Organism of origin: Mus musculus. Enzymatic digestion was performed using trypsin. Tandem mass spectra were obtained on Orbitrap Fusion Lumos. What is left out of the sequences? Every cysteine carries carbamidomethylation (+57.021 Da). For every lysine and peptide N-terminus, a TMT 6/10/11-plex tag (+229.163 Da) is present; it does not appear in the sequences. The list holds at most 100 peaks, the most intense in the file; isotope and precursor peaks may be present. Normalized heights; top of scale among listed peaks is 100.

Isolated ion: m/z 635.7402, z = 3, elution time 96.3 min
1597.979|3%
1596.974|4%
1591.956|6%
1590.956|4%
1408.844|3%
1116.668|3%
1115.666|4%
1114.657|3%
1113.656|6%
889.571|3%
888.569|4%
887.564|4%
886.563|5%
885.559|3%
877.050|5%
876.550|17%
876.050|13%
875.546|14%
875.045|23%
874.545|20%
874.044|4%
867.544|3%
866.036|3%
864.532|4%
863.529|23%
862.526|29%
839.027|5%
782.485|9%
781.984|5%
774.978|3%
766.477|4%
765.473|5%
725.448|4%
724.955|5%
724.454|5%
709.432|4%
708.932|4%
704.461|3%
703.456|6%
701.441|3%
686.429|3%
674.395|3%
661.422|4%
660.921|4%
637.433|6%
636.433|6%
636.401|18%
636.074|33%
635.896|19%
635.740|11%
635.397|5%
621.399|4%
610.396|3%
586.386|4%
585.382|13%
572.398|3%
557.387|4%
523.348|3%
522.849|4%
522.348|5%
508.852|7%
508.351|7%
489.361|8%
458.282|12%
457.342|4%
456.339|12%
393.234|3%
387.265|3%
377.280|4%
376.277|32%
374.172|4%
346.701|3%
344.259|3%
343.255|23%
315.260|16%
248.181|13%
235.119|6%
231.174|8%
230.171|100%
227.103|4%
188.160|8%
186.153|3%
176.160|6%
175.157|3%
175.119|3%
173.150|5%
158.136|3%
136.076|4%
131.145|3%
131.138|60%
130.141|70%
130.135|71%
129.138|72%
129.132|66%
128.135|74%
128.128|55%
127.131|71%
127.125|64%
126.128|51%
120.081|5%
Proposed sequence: LLETKPEFLK (0.99)
Calculated mass: 1904.1955 Da; Precursor mass error: +1.7 ppm; Intensity explained: 73%; Protein match: Rho GTPase-activating protein 35 (Arhgap35, Q91YM2); Residues: 369-378; Taxon: Mus musculus; Neutral mass: 1904.199 Da; Residues the ladder does not order: E7-F8
Interpreted peaks:
120.081 → imm. F
126.128 → reporter
127.125 → reporter
127.131 → reporter
128.128 → reporter
128.135 → reporter
129.132 → reporter
129.138 → reporter
130.135 → reporter
130.141 → reporter
131.138 → reporter
131.145 → reporter
230.171 → whole tag
231.174 → whole tag+i
315.260 → a1
343.255 → b1
344.259 → b1+i
374.172 → internal-PEF
376.277 → y1
377.280 → y1+i
456.339 → b2
457.342 → b2+i
489.361 → y2
522.348 → b5(2+)
522.849 → b5(2+)+i
523.348 → b5(2+)+2i
557.387 → a3
585.382 → b3
586.386 → b3+i
610.396 → y6(2+)
635.740 → precursor(3+)
660.921 → y7(2+)
661.422 → y7(2+)+i
686.429 → b4
701.441 → internal-LETK
708.932 → b8(2+)
709.432 → b8(2+)+i
725.448 → y8(2+)
765.473 → y4
766.477 → y4+i
781.984 → y9(2+)
862.526 → y5
863.529 → y5+i
864.532 → y5+2i